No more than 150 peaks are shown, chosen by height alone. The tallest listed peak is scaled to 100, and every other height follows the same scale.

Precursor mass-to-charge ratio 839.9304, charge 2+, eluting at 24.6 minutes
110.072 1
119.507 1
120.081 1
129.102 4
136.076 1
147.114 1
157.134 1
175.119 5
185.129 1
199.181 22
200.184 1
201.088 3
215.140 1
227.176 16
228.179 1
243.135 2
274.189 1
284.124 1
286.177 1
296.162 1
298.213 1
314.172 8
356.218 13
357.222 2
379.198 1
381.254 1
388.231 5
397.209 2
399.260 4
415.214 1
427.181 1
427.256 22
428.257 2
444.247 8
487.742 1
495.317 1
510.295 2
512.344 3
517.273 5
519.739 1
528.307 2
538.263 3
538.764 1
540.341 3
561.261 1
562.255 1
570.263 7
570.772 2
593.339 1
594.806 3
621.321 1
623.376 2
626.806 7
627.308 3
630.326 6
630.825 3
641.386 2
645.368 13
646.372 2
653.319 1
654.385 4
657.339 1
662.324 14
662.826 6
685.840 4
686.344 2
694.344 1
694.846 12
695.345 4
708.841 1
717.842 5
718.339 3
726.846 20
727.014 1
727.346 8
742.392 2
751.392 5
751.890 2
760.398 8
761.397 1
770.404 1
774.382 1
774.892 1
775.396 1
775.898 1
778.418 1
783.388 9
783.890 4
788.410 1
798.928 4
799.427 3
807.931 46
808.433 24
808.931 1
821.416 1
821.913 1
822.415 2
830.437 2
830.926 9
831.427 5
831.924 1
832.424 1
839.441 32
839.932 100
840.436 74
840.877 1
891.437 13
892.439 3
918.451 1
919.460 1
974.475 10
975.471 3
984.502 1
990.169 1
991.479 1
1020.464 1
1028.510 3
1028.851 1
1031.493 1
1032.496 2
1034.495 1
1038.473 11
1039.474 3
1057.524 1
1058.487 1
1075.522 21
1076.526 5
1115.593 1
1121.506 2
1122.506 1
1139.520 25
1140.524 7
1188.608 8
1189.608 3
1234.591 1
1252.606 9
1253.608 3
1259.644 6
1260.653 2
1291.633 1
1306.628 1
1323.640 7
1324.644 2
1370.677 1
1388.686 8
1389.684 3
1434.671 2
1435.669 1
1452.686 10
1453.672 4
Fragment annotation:
m/z 175.119: y1
m/z 274.189: y2
m/z 388.231: y3
m/z 517.273: y4
m/z 645.368: y5
m/z 760.398: y6
m/z 891.437: y7
m/z 1038.473: y8
m/z 519.739: y8^2
m/z 1139.520: y9
m/z 570.263: y9^2
m/z 1252.606: y10
m/z 626.806: y10^2
m/z 1323.640: y11
m/z 662.324: y11^2
m/z 1452.686: y12
m/z 726.846: y12^2
m/z 783.388: y13^2
m/z 227.176: b2
m/z 356.218: b3
m/z 427.256: b4
m/z 540.341: b5
m/z 641.386: b6
m/z 1034.495: b9
m/z 1291.633: b11
m/z 742.392: y6-18
m/z 974.475: y8-64
m/z 1020.464: y8-18
m/z 487.742: y8-64^2
m/z 1075.522: y9-64
m/z 1121.506: y9-18
m/z 538.263: y9-64^2
m/z 561.261: y9-18^2
m/z 1188.608: y10-64
m/z 1234.591: y10-18
m/z 594.806: y10-64^2
m/z 1259.644: y11-64
m/z 630.326: y11-64^2
m/z 653.319: y11-18^2
m/z 1388.686: y12-64
m/z 1434.671: y12-18
m/z 694.846: y12-64^2
m/z 717.842: y12-18^2
m/z 751.392: y13-64^2
m/z 774.382: y13-18^2
m/z 623.376: b6-18
m/z 199.181: a2
m/z 399.260: a4
m/z 512.344: a5
m/z 807.931: p-64^2
m/z 830.926: p-18^2
m/z 839.932: p^2
m/z 157.134: int. AL-28
m/z 185.129: int. AL
m/z 201.088: int. EA
m/z 215.140: int. LT
m/z 243.135: int. IE
m/z 286.177: int. ALT
m/z 296.162: int. IEA-18
m/z 314.172: int. IEA
m/z 200.184: a2 iso1
m/z 228.179: b2 iso1
m/z 357.222: b3 iso1
m/z 428.257: b4 iso1
m/z 538.764: y9-64^2 iso1
m/z 627.308: y10^2 iso1
m/z 630.825: y11-64^2 iso1
m/z 646.372: y5 iso1
m/z 662.826: y11^2 iso1
m/z 695.345: y12-64^2 iso1
m/z 718.339: y12-18^2 iso1
m/z 727.346: y12^2 iso1
m/z 751.890: y13-64^2 iso1
m/z 761.397: y6 iso1
m/z 783.890: y13^2 iso1
m/z 808.433: p-64^2 iso1
m/z 808.931: p-64^2 iso2
m/z 831.427: p-18^2 iso1
m/z 831.924: p-18^2 iso2
m/z 832.424: p-18^2 iso3
m/z 840.436: p^2 iso1
m/z 892.439: y7 iso1
m/z 975.471: y8-64 iso1
m/z 1039.474: y8 iso1
m/z 1076.526: y9-64 iso1
m/z 1122.506: y9-18 iso1
m/z 1140.524: y9 iso1
m/z 1189.608: y10-64 iso1
m/z 1253.608: y10 iso1
m/z 1260.653: y11-64 iso1
m/z 1324.644: y11 iso1
m/z 1389.684: y12-64 iso1
m/z 1435.669: y12-18 iso1
Best hit: IIEALTM(ox)MDKENVR
Reliability: confident
Calculated monoisotopic mass: 1677.8430 Da
Intensity explained: 86%
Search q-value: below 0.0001
Measured neutral mass: 1677.846 Da
Order not shown by the fragments: none

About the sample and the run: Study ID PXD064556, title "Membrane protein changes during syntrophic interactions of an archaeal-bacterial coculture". The study's record names Nitratidesulfovibrio vulgaris str. Hildenborough and Methanococcus maripaludis S2. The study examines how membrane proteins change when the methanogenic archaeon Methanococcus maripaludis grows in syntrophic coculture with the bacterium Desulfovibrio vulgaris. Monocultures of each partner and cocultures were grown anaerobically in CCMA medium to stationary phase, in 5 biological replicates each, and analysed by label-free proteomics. Sample details: treatment: monoculture; material: whole cells; medium: CCMA medium, anaerobic, 37 °C; time: stationary phase. Digested with trypsin. Recorded with HCD fragmentation (instrument: Orbitrap Exploris 480).